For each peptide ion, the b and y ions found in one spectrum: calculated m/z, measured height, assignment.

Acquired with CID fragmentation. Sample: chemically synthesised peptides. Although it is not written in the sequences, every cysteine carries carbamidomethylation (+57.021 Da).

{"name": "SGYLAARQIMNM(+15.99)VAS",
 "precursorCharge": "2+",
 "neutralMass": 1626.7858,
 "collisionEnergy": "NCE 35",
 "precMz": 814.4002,
 "x": [676.826,726.360,960.526,1091.567,668.274,537.234,1205.609,603.308,847.442,563.282,1352.645,492.245,719.383,1207.592,546.287,909.417,1136.555,781.358,660.842,423.191,604.300,1065.518,1451.713,480.767,421.208,276.155,742.373,424.225,533.263,308.124,1320.676,360.195],
 "int": [100,57,31,30,18,10,10,6,5,5,4,4,4,4,3,3,3,3,2,2,2,2,1,1,1,1,1,1,1,1,1,1],
 "label": ["b12(2+)","b13(2+)","b9","b10","y6","y5","b11","b11(2+)","b8","b6","b12","b5","b7","y11","b10(2+)","y8","y10","y7","y12(2+)","y4","y11(2+)","y9","b13","b9(2+)","b4","y3","y13(2+)","b8(2+)","y9(2+)","b3","y12","b7(2+)"]}

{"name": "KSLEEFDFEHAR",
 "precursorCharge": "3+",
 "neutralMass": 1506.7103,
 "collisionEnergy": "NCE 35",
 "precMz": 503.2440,
 "x": [383.215,849.399,512.258,659.326,646.799,774.353,246.156,587.304,921.421,1050.464,996.467,631.788,734.372,175.119,1179.506,458.261,1125.510,294.155,216.134,229.634,367.690,256.632,165.113,1292.591,1262.569],
 "int": [100,68,67,54,45,41,27,26,26,16,12,11,10,9,9,8,7,3,3,2,1,1,1,1,1],
 "label": ["y3","b7","y4","y5","y10(2+)","y6","y2","b5","y7","y8","b8","b10(2+)","b6","y1","y9","b4","b9","b5(2+)","b2","b4(2+)","b6(2+)","y4(2+)","b3(2+)","y10","b10"]}

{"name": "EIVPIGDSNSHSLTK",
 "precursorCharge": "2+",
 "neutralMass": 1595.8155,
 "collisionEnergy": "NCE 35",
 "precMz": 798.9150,
 "x": [628.318,1255.628,677.852,1045.491,873.442,988.469,523.249,448.277,1158.575,243.134,734.394,342.202,579.791,1149.553,1349.670,672.367,724.388,585.336,1354.696,786.410,552.339,725.862,1450.717,1236.585,439.255,609.361,248.160,361.245,1012.495,925.463,675.338,437.225,811.420,575.280,494.738,1467.780],
 "int": [100,26,19,12,5,2,2,2,2,1,1,1,1,1,1,1,1,1,1,1,1,1,1,1,1,1,1,1,1,1,1,1,1,1,1,1],
 "label": ["y12(2+)","y12","y13(2+)","y10","y8","y9","y10(2+)","y4","y11","b2","y14(2+)","b3","y11(2+)","b11","b13","y6","b7","y5","y13","y7","b5","b14(2+)","b14","b12","b4","b6","y2","y3","b10","b9","b13(2+)","y8(2+)","b8","b11(2+)","y9(2+)","y14"]}

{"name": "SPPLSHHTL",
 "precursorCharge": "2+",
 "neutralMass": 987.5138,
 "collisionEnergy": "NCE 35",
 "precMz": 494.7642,
 "x": [804.436,402.722,429.217,451.248,185.092,594.299,756.379,395.229,707.383,370.208,233.150,282.145,378.693,507.267,482.261,619.320,857.426,254.137,354.195,310.164],
 "int": [100,61,49,41,23,16,11,11,8,8,7,6,5,5,4,3,1,1,1,1],
 "label": ["y7","y7(2+)","b8(2+)","y8(2+)","b2","y5","b7","b4","y6","y3","y2","b3","b7(2+)","y4","b5","b6","b8","y4(2+)","y6(2+)","b6(2+)"]}

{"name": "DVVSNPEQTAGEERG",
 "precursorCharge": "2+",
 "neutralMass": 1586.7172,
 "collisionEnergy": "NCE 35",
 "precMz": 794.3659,
 "x": [741.341,1073.486,687.318,547.247,719.332,1274.561,1187.529,637.784,618.284,756.850,537.247,314.171,847.390,1041.485,869.400,594.268,361.183,515.246,970.448,1227.549,490.226,401.203,976.433,1356.591,736.852,1098.506,1373.629,232.140,612.299,424.199,215.103,360.170],
 "int": [100,73,30,19,18,14,13,11,11,10,8,8,7,7,6,6,6,5,5,4,3,3,2,2,2,2,1,1,1,1,1,1],
 "label": ["b7","y10","y13(2+)","y5","y7","y12","y11","y12(2+)","y6","b14(2+)","y10(2+)","b3","y8","b10","b8","y11(2+)","y3","b5","b9","b12","y4","b4","y9","b13","y14(2+)","b11","y13","y2","b6","y8(2+)","b2","y7(2+)"]}

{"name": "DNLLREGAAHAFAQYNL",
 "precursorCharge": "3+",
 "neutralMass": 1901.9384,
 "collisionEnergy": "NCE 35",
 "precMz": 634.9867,
 "x": [747.876,829.408,648.328,683.847,608.304,581.786,409.208,246.145,539.275,612.346,574.794,537.267,741.389,435.227,837.442,755.372,798.410,780.900,869.448,399.709,456.245,940.485,470.746,724.357,482.238,343.161,371.198,230.077,646.307,826.409,894.463,1077.544,1034.505,306.677,963.468,1148.581,1105.542,1295.649,1162.564],
 "int": [100,55,18,15,7,5,4,4,4,3,3,2,2,2,2,2,2,1,1,1,1,1,1,1,1,1,1,1,1,1,1,1,1,1,1,1,1,1,1],
 "label": ["b14(2+)","b15(2+)","b12(2+)","b13(2+)","y5","y11(2+)","y3","y2","b10(2+)","b5","b11(2+)","y4","b6","b8(2+)","y15(2+)","y6","b7","y14(2+)","b8","b7(2+)","b4","b9","b9(2+)","y13(2+)","y8(2+)","b3","b6(2+)","b2","y12(2+)","y7","y16(2+)","b10","y9","b5(2+)","y8","b11","y10","b12","y11"]}